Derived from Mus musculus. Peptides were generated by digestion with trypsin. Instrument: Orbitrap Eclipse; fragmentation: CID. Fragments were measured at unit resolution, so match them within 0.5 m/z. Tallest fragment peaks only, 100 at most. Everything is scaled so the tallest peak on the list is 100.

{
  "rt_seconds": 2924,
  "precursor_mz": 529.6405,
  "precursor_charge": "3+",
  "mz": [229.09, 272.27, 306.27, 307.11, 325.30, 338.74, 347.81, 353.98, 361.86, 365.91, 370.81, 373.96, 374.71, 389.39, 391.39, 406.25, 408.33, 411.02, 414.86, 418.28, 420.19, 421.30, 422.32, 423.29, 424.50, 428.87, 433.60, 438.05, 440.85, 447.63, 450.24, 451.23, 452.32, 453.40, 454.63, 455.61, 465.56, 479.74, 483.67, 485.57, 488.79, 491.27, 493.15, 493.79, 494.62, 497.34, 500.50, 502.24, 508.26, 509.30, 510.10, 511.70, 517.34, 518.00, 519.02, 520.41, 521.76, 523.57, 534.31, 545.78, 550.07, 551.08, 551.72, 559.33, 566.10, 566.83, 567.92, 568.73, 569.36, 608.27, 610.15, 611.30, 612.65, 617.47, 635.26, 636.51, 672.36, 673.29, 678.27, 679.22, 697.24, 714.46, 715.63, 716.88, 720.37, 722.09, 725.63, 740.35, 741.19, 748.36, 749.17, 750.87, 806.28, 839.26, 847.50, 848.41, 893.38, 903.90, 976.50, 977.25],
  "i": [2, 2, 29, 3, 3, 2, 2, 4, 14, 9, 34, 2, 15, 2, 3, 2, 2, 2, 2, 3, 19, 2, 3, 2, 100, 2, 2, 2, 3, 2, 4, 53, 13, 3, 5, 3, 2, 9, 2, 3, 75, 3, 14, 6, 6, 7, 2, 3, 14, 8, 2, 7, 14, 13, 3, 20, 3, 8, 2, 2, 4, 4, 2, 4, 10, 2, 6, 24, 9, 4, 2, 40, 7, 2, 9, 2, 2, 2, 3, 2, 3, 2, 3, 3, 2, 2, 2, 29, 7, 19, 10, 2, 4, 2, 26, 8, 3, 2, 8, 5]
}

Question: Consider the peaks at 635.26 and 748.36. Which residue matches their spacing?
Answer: Here the gap is 113.10, a match for leucine or isoleucine (L/I) with its residue mass of 113.08.

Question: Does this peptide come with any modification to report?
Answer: Modified: yes (a TMTpro tag on the N-terminus, carbamidomethylation on C8 and a TMTpro tag on K9).

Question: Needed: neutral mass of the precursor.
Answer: 1585.900 Da, from (m/z − 1.00728) × 3.

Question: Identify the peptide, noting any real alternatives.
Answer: (tmtpro)-AGTTLVEC(cam)K(tmtpro)
Assignment confidence: confident

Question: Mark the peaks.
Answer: 306.27 is y2++, 365.91 is b5-H2O++, 370.81 is y3++, 374.71 is b5++, 420.19 is y4++, 424.50 is b6++, 451.23 is y1, 452.32 is y1 13C, 479.74 is b7-H2O++, 488.79 is b7++, 523.57 is parent-H2O+++, 568.73 is b8++ or y7-H2O++, 611.30 is y2, 635.26 is b4, 740.35 is y3, 741.19 is y3 13C, 748.36 is b5, 749.17 is b5 13C, 847.50 is b6, 848.41 is b6 13C, 976.50 is b7

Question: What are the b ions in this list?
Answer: b4, b5, b6 and b7.

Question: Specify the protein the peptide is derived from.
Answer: Probable imidazolonepropionase (Amdhd1, Q9DBA8), residues 148 to 156.

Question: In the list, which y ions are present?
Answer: y1, y2, y3 and y4.